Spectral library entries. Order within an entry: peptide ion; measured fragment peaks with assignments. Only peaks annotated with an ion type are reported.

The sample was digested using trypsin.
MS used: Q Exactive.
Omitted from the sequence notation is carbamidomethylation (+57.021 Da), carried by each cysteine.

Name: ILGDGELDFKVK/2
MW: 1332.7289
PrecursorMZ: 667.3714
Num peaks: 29
120.081 262 imm F
129.102 410 y1-H2O+
130.085 112 y1-NH3+
147.113 181 y1+
187.071 71 int GE
199.180 999 a2+
201.122 73 int LD-CO
227.175 327 b2+
229.119 32 int LD
246.181 118 y2+
276.170 83 int FK
284.197 39 b3+
286.140 67 int LGD
302.099 29 int DGE
343.161 35 int LGDG
359.119 49 int GDGE
374.275 104 y3+
375.239 40 int FKV
399.223 37 b4+
490.266 40 int DFKV
521.345 247 y4+
636.372 127 y5+
749.455 168 y6+
878.498 31 y7+
935.521 297 y8+
1050.548 120 y9+
1089.557 37 y10-H2O+
1107.569 709 y10+
1220.652 302 y11+
Reliability: 0.99

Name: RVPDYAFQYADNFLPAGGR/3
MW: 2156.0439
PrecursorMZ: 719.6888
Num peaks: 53
158.092 36 y1-NH3+
175.119 89 y1+
187.071 12 int AD
197.129 17 int VP
207.113 35 int YA-CO
213.087 25 int PD
228.182 27 a2+
230.077 37 int DN
235.108 31 int YA
256.175 56 b2+
272.133 33 y3-NH3+
276.135 91 int FQ
289.162 54 y3+
301.116 19 int ADN
343.172 18 y4-NH3+
350.134 29 int DYA
360.199 79 y4+
377.145 32 int DNF
440.225 91 y5-NH3+
451.230 17 b4-NH3+
457.251 999 y5+
464.178 26 int YADN
468.257 202 b4+
553.309 13 y6-NH3+
570.336 329 y6+
631.320 185 b5+
674.362 110 a6+
702.357 708 b6+
717.405 180 y7+
814.422 46 y8-NH3+
821.430 134 a7+
831.447 270 y8+
849.425 340 b7+
929.448 76 y9-NH3+
946.474 313 y9+
949.490 123 a8+
977.484 617 b8+
1000.485 79 y10-NH3+
1017.511 244 y10+
1112.553 88 a9+
1123.528 23 b9-NH3+
1140.546 118 b9+
1163.550 64 y11-NH3+
1180.576 194 y11+
1183.593 36 a10+
1211.583 63 b10+
1291.609 26 y12-NH3+
1326.613 112 b11+
1423.630 20 b12-NH3+
1440.654 98 b12+
1559.727 41 a13+
1569.711 19 b13-H2O+
1587.722 118 b13+
Reliability: 0.99

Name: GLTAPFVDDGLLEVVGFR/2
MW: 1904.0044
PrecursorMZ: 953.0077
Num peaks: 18
143.118 120 a2+
171.113 91 b2+
175.119 220 y1+
254.150 313 b3-H2O+
272.160 114 b3+
325.187 108 b4-H2O+
459.224 114 int PFVD
478.278 68 y4+
577.347 112 y5+
706.386 127 y6+
781.914 133 y14++
819.471 256 y7+
989.576 493 y9+
1104.600 308 y10+
1219.627 418 y11+
1318.703 286 y12+
1465.772 138 y13+
1562.825 999 y14+
Reliability: 0.99

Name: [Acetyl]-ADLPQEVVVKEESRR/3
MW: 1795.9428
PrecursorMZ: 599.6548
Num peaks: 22
175.119 70 y1+
229.082 50 b2+
314.171 16 a3+
355.161 44 int PQE
418.252 11 y3+
454.230 24 int DLPQ
547.294 11 y4+
659.314 12 y5-NH3+
676.341 60 y5+
886.478 12 y7-NH3+
903.499 26 y7+
985.550 11 y8-NH3+
1002.569 41 y8+
1101.638 61 y9+
1212.664 26 y10-H2O+
1230.680 94 y10+
1341.714 57 y11-NH3+
1358.738 108 y11+
1438.768 97 y12-NH3+
1455.790 999 y12+
1568.876 52 y13+
1683.903 60 y14+
Reliability: 0.99

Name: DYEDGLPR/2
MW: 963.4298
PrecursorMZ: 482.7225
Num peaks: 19
70.065 90 imm P
86.097 184 imm L/I
88.040 41 a1+
102.055 43 imm E
136.075 240 imm Y
175.119 127 y1+
251.102 999 a2+
255.145 177 y2-NH3+
261.087 28 b2-H2O+
265.118 22 int YE-CO
268.165 14 int GLP
272.171 212 y2+
279.098 97 b2+
293.113 25 int YE
302.098 39 int EDG
442.277 403 y4+
557.305 223 y5+
668.336 82 y6-H2O+
686.347 296 y6+
Reliability: 0.99